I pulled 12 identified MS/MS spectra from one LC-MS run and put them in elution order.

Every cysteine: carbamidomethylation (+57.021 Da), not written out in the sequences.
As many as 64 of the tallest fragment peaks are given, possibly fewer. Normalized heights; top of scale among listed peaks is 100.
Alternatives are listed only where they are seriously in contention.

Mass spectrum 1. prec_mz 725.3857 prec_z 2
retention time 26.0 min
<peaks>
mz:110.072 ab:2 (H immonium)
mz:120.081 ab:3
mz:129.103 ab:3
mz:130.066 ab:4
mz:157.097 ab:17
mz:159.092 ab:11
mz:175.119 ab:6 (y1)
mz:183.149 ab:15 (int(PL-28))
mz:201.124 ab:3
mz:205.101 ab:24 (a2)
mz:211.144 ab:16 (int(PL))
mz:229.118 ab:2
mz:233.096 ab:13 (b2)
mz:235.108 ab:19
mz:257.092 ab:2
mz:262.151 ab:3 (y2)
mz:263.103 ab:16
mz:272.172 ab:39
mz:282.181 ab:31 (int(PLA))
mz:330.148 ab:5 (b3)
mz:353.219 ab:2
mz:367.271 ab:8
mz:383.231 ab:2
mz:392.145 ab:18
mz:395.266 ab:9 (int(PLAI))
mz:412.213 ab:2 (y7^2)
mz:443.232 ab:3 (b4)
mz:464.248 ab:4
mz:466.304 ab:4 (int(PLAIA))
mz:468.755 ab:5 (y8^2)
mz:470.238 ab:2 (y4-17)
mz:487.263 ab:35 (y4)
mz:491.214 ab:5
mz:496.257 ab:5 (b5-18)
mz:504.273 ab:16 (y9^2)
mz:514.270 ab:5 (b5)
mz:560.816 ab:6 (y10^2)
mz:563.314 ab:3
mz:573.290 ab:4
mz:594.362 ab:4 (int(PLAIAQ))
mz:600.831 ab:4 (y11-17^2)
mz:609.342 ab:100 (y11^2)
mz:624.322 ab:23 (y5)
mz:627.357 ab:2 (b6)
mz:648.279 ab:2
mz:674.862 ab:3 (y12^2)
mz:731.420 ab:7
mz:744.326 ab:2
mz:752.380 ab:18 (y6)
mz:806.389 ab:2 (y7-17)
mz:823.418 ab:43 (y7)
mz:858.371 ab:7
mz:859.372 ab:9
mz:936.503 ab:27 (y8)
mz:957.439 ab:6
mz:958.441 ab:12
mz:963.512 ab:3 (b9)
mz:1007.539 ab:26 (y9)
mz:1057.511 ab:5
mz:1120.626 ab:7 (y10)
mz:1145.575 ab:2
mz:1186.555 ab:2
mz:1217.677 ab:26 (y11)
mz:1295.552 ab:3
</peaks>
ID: TMPLAIAQHPQSR (99%)
Calculated mass: 1448.7558 Da
Matched intensity: 69%
From protein: Tyrosine decarboxylase (GPY51_04010, A0A6L9JNR2)

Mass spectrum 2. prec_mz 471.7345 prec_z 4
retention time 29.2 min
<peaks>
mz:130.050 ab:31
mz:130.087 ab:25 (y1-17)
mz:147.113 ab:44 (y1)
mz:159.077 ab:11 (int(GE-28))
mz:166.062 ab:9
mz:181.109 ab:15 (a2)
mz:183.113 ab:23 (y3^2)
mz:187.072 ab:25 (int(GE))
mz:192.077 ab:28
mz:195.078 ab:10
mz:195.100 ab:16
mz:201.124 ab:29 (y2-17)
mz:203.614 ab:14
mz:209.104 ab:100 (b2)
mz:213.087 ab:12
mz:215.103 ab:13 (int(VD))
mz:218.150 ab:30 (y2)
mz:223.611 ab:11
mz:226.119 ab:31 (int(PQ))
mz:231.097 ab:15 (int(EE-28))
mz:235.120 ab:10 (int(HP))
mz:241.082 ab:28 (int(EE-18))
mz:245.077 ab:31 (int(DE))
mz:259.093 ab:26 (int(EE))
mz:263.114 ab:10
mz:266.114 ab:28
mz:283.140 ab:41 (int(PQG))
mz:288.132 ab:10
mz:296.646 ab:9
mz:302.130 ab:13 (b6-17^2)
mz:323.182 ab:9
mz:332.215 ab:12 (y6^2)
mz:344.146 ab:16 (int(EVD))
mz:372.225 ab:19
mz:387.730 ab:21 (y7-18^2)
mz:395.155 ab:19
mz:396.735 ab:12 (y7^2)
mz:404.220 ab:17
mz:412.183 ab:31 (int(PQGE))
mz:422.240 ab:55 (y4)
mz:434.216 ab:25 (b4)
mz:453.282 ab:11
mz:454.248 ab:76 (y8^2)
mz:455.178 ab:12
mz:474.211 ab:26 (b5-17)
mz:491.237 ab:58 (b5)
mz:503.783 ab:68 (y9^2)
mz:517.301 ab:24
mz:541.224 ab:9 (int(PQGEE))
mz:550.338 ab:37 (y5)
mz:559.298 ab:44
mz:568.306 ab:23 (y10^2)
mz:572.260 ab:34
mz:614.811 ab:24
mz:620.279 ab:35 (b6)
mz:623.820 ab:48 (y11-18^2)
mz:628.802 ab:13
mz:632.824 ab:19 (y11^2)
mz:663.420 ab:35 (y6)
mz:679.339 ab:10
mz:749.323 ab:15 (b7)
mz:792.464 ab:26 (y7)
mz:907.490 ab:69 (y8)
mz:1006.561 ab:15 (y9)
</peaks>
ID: AHPQGEEEVDELKGFAK (99%)
Calculated mass: 1882.9061 Da
Matched intensity: 75%
From protein: oligopeptidase A (prlC, A0A6L9JNL0)

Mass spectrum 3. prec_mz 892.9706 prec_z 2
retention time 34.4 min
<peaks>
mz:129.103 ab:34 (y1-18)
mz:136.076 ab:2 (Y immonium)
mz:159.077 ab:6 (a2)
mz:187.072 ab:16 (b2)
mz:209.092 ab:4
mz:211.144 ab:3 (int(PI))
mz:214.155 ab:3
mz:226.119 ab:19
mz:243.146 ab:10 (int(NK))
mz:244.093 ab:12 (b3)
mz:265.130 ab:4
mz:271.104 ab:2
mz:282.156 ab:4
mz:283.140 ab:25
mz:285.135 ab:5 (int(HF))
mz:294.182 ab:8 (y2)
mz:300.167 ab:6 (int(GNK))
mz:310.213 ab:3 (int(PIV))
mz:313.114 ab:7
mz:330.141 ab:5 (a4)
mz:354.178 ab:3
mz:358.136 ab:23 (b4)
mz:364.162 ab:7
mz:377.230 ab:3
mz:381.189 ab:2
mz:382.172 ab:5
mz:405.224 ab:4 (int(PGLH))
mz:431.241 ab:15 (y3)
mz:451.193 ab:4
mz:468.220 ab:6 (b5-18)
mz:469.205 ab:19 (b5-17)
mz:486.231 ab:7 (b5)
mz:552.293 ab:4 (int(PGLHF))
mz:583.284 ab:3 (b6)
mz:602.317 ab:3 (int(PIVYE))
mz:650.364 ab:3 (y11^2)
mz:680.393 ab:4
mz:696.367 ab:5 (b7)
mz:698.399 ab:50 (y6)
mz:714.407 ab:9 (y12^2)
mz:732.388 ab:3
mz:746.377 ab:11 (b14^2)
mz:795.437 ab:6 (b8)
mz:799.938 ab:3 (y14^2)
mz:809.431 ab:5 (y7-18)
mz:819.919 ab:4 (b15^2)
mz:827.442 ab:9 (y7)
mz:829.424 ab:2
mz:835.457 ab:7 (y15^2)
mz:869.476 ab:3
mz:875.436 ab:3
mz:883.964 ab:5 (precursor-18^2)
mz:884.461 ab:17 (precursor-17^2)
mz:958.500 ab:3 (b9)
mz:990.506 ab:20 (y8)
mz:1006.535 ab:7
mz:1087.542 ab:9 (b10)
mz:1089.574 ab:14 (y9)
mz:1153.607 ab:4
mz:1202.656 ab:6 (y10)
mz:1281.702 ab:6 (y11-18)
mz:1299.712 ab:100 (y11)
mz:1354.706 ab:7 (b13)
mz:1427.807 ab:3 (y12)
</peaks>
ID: DAGNKPIVYEPGLHFK (99%)
Calculated mass: 1783.9257 Da
Matched intensity: 81%
From protein: Protein HflC (hflC, A0A6L9JP40)

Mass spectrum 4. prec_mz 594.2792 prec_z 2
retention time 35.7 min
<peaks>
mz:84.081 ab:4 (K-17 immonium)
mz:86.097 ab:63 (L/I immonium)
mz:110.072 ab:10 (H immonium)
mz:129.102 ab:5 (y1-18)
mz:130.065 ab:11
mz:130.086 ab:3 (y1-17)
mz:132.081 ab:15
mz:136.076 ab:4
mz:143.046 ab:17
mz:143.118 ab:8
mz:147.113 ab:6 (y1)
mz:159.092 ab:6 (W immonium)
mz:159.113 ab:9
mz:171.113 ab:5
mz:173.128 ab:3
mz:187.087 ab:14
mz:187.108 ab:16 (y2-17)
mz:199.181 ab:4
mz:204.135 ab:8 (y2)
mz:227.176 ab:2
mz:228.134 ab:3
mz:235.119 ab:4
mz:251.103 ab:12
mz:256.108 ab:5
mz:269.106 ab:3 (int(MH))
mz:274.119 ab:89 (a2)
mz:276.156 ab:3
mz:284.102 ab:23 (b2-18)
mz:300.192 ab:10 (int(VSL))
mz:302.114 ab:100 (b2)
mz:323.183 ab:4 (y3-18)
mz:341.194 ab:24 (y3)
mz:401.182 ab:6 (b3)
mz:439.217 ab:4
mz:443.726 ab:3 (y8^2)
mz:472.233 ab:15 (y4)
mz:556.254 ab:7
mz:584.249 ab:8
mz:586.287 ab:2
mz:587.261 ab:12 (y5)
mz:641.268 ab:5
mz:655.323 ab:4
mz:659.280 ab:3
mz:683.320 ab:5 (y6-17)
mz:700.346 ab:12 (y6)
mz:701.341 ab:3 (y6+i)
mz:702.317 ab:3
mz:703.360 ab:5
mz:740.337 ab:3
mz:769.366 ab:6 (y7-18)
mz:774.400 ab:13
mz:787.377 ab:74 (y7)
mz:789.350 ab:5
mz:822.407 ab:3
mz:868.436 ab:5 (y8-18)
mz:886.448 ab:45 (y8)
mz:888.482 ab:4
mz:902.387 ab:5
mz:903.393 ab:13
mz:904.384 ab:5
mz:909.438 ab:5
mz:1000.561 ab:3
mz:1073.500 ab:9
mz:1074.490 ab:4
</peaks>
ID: DWVSLDMHGK (99%)
Calculated mass: 1186.5441 Da
Matched intensity: 71%
From protein: UDP-N-acetylglucosamine 1-carboxyvinyltransferase (murA, Q7N068)

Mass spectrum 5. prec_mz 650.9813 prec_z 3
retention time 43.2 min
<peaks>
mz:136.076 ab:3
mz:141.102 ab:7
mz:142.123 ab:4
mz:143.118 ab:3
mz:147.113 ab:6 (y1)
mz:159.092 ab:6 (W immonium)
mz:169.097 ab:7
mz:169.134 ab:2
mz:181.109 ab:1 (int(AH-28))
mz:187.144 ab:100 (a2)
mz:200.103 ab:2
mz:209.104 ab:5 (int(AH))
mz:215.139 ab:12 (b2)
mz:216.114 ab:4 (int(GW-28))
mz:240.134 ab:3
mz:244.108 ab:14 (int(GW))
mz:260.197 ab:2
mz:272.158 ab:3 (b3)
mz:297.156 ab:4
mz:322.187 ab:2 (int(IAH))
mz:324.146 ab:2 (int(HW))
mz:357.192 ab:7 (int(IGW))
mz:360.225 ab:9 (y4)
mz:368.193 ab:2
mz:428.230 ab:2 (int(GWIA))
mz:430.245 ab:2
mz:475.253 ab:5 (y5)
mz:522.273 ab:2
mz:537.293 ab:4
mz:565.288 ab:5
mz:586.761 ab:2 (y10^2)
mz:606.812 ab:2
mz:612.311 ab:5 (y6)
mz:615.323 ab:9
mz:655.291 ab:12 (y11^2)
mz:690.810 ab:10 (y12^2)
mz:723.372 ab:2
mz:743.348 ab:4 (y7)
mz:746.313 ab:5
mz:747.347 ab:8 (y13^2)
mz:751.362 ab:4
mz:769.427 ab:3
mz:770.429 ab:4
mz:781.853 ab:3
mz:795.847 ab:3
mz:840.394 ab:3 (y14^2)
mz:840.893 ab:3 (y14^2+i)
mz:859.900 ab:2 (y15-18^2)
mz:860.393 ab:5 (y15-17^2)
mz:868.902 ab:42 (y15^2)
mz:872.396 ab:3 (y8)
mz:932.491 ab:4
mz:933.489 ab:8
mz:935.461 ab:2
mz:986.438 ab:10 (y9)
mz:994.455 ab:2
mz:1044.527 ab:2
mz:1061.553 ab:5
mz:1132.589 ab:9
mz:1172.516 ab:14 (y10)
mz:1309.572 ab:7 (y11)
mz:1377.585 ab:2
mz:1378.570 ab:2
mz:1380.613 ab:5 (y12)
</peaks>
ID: TIGWIAHWNEMHDGGVK (99%)
Calculated mass: 1949.9207 Da
Matched intensity: 73%
From protein: Citrate synthase (GPY51_02795, A0A6L9JJ64)

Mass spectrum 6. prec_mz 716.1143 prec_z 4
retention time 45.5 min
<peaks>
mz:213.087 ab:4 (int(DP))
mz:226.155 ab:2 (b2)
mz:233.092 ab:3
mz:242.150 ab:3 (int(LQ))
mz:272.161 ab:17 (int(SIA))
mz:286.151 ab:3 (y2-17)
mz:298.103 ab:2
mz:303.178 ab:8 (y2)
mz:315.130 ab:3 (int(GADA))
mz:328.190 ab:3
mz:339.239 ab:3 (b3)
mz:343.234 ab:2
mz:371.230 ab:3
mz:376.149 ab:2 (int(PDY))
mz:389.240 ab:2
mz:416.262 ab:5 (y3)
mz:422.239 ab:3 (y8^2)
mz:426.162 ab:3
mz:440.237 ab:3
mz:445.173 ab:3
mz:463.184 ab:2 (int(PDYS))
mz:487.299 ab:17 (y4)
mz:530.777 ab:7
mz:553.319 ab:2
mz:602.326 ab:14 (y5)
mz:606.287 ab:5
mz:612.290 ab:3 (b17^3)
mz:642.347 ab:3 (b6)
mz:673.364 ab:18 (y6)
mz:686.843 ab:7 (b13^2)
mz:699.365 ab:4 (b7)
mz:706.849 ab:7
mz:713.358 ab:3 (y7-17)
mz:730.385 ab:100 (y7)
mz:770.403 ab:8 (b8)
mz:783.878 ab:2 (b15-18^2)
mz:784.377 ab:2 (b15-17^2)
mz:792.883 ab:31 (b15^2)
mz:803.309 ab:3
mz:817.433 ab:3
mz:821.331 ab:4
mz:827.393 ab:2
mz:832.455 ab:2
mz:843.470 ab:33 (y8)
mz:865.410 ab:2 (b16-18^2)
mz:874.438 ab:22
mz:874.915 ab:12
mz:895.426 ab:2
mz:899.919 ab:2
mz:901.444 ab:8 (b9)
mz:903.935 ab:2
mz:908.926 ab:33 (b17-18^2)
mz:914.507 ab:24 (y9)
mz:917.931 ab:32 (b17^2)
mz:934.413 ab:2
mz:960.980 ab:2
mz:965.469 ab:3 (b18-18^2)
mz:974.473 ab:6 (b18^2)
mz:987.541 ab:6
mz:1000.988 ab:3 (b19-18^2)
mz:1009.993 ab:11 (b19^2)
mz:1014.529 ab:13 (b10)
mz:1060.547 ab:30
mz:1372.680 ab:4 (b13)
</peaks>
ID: KPISSEGAMIKDDPDYSIALGADALQR (99%)
Calculated mass: 2860.4277 Da
Matched intensity: 76%
From protein: LPS O-antigen length regulator (fepE, A0A6L9JRS9)

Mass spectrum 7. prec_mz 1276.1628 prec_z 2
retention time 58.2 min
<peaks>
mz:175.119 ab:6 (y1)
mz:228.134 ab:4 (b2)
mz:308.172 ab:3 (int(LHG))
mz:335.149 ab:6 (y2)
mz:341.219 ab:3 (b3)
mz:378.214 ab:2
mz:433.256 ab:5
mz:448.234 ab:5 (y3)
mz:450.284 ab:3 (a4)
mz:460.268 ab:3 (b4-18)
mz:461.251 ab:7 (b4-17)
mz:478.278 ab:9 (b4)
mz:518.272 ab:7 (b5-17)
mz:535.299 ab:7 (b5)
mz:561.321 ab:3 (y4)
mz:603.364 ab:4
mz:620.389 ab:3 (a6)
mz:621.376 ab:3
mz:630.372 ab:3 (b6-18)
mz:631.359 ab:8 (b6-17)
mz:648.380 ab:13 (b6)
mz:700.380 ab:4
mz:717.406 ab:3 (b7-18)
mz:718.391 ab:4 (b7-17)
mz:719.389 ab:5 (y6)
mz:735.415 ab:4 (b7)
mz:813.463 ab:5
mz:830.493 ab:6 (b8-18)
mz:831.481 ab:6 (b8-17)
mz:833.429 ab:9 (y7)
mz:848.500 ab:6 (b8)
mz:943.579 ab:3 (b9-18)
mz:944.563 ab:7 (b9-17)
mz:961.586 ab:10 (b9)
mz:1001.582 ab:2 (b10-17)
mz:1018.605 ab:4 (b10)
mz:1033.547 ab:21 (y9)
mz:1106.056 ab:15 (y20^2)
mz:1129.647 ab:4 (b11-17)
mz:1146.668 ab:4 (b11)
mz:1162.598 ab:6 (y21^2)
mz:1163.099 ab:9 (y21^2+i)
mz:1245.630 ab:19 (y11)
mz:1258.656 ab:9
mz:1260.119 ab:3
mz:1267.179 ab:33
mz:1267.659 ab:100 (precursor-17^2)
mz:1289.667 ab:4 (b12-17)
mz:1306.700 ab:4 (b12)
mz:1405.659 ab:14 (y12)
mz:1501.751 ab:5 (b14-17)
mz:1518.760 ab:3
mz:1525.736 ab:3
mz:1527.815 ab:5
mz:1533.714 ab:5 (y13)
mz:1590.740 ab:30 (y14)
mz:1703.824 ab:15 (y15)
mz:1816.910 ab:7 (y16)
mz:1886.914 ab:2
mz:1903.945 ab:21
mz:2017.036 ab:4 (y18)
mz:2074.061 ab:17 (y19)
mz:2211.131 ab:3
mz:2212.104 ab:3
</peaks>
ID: QVLHGISLLGQCPDSINASLICR (99%)
Calculated mass: 2550.3047 Da
Matched intensity: 80%
From protein: Bifunctional aspartokinase/homoserine dehydrogenase (thrA, A0A6L9JP66)

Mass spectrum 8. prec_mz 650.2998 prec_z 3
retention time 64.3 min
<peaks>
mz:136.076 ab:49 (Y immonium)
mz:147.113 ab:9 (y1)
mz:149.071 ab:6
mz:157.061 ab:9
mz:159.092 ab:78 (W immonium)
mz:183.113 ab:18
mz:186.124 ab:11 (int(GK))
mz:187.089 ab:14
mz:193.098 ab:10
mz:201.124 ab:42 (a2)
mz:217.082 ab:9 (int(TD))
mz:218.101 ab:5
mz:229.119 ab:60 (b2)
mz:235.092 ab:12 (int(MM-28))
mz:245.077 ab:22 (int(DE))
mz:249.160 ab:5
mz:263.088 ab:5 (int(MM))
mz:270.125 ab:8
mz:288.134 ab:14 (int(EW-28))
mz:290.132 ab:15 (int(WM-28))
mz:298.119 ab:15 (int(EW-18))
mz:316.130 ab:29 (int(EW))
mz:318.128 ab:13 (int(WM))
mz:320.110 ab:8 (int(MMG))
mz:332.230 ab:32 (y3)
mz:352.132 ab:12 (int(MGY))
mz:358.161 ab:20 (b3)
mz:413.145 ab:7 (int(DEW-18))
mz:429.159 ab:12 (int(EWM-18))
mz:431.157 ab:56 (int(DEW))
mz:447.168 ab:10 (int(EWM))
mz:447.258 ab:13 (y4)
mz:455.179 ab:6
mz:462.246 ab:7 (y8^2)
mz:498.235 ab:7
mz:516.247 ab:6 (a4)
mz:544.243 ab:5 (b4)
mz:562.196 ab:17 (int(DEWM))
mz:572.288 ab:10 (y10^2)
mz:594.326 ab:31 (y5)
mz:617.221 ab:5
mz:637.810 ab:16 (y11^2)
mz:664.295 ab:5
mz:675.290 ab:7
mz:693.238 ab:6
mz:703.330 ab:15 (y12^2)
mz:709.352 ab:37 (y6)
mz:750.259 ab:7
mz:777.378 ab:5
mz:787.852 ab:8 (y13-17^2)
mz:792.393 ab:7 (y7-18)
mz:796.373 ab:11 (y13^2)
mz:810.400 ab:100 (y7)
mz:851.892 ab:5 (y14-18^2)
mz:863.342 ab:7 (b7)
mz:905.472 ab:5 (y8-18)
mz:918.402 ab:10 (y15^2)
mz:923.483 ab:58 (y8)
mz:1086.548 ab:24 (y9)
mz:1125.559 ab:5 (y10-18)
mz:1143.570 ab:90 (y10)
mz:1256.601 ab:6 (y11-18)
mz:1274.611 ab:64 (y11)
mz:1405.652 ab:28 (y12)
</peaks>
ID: IDEWMMGYLTDFDGKK (99%)
Calculated mass: 1947.8747 Da
Matched intensity: 90%
From protein: Chaperone protein HtpG (htpG, Q7N0P4)

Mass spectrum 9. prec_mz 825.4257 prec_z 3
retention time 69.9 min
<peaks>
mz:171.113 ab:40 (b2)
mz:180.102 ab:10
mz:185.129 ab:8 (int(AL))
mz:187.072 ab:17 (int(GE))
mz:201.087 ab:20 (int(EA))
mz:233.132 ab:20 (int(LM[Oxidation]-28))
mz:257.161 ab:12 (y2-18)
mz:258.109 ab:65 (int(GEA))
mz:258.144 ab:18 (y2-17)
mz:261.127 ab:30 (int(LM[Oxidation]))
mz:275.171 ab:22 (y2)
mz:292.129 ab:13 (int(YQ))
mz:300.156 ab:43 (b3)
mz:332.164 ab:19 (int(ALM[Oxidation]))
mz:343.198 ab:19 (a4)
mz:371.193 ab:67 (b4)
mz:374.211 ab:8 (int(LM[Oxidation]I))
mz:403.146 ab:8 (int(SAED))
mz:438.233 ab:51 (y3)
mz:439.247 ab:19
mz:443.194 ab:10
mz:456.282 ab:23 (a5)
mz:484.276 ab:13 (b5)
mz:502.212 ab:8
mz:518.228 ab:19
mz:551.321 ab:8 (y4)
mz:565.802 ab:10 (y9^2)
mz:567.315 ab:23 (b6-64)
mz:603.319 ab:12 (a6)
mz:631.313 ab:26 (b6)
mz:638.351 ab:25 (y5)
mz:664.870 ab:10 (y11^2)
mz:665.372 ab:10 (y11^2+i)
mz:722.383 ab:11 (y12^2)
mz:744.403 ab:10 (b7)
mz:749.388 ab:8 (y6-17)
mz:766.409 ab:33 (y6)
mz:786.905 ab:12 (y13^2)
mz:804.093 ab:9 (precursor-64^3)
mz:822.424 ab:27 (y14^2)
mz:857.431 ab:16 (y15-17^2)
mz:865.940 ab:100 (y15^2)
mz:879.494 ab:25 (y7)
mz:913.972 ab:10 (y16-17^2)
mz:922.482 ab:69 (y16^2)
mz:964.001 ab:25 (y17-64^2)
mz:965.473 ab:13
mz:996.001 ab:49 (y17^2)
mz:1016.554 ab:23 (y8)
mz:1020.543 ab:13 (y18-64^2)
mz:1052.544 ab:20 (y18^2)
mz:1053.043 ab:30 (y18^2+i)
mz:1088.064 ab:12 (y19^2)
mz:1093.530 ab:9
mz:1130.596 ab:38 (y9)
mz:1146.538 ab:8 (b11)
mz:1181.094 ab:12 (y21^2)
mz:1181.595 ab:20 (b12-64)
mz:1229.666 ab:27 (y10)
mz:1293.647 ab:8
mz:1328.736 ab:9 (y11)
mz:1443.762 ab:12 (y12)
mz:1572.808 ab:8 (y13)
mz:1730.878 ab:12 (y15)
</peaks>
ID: IGEALM[Oxidation]ISAEDVVNHIQSIYQK (99%)
Calculated mass: 2473.2523 Da
Matched intensity: 93%
From protein: PAS domain-containing protein (GPY51_04735, A0A6L9JJW5)

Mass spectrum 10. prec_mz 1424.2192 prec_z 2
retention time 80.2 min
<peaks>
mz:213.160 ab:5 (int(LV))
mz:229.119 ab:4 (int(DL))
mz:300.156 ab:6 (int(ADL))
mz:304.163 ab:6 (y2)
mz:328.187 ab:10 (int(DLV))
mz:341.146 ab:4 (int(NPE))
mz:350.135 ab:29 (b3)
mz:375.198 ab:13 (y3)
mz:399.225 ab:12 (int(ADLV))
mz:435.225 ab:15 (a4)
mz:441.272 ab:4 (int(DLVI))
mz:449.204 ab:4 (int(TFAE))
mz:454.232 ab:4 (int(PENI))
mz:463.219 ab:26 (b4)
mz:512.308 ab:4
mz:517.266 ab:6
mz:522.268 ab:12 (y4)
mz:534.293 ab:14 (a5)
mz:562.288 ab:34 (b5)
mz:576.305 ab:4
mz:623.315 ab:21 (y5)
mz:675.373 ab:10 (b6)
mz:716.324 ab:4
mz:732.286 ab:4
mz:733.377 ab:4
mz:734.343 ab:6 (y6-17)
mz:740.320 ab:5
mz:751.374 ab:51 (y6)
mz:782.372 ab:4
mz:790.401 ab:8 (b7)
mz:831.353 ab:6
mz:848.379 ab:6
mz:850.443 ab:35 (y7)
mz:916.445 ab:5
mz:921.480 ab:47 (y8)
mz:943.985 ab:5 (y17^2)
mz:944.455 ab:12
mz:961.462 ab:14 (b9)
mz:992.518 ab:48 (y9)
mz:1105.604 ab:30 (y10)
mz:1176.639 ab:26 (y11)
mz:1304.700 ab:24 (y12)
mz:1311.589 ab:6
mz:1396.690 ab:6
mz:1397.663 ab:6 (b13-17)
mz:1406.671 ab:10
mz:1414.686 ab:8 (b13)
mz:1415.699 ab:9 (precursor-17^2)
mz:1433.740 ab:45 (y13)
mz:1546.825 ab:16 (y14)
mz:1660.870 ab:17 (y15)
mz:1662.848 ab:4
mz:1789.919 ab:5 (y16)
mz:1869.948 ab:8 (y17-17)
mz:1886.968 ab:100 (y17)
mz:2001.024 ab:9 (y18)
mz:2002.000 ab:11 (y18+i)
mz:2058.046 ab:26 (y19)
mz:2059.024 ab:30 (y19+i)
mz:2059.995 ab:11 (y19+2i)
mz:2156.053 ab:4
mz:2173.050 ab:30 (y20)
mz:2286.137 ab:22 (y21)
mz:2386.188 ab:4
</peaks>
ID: YADLVIDGNPENIEQALAAVQTFAER (99%)
Calculated mass: 2846.4087 Da
Matched intensity: 90%
From protein: ATP-grasp domain-containing protein (GPY51_02720, A0A6L9JM75)

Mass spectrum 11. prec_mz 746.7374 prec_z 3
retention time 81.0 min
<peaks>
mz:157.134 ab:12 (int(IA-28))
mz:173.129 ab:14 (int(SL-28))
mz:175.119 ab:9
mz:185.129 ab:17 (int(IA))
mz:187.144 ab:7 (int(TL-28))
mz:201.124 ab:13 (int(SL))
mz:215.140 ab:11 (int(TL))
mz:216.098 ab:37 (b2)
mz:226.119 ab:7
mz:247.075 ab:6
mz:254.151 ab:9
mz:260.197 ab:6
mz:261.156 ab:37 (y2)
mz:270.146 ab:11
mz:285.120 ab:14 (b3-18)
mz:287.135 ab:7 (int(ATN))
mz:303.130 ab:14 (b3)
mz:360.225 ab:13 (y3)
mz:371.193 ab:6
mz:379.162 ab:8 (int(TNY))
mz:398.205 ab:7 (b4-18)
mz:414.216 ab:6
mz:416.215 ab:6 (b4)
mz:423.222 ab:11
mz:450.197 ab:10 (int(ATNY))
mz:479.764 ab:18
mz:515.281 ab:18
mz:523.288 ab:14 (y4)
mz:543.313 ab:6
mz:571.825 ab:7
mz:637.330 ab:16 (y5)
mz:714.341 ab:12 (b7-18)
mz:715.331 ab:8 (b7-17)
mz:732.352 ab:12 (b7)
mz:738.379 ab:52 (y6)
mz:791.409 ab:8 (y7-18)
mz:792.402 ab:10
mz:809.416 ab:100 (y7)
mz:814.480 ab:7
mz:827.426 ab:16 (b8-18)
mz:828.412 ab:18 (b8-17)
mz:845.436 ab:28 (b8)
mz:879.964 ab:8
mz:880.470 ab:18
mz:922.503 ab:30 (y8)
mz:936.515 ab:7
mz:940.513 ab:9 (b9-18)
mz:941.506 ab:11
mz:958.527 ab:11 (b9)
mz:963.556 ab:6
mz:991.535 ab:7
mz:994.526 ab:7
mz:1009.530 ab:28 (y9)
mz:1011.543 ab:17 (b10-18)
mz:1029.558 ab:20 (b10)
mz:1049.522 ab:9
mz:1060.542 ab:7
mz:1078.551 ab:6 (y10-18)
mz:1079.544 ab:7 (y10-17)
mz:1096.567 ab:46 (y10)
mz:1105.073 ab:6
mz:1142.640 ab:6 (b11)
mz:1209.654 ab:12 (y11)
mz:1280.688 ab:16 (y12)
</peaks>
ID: TNSLSQTLIALSSIATNYVNK (99%)
Calculated mass: 2237.1903 Da
Matched intensity: 76%
From protein: Virulence factor Evf domain-containing protein (GPY51_18755, A0A6L9JNF0)

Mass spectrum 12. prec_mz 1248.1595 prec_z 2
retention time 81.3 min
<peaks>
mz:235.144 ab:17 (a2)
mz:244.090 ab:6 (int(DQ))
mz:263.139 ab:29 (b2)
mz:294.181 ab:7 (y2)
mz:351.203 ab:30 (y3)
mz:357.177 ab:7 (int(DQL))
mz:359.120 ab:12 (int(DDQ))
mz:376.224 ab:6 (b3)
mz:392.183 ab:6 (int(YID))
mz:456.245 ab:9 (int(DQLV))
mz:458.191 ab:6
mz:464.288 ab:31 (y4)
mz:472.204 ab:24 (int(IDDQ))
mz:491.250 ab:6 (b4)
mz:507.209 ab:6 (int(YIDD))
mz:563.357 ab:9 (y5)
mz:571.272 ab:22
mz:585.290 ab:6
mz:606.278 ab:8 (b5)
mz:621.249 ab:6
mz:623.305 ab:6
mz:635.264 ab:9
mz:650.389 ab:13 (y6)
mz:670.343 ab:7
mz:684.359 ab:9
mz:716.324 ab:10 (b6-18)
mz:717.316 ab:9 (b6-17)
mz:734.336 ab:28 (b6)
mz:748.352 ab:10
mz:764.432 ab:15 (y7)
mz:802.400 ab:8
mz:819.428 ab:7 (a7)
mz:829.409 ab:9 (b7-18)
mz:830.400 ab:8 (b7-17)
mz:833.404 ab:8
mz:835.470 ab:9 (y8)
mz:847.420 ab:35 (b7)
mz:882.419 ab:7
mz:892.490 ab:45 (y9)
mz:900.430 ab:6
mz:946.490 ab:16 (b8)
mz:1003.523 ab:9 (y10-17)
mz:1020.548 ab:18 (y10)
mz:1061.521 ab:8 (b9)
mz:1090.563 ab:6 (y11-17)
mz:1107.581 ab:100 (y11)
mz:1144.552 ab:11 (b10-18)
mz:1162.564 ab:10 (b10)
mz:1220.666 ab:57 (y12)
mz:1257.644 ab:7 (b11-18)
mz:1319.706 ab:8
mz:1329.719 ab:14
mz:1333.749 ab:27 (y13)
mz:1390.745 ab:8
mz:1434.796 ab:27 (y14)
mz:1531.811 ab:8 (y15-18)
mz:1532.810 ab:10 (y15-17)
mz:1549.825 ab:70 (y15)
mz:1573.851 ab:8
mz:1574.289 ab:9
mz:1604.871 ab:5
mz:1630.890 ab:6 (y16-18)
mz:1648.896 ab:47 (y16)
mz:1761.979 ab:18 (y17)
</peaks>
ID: VYIDDQLVDTLISQGANSVLGFK (99%)
Calculated mass: 2494.2955 Da
Matched intensity: 84%
From protein: Photopexin B (GPY51_19810, A0A6L9JTL4)

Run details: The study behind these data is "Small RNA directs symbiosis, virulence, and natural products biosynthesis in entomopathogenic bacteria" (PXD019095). The sample derives from Photorhabdus laumondii. The proteins had been digested by trypsin. MS instrument: Q Exactive.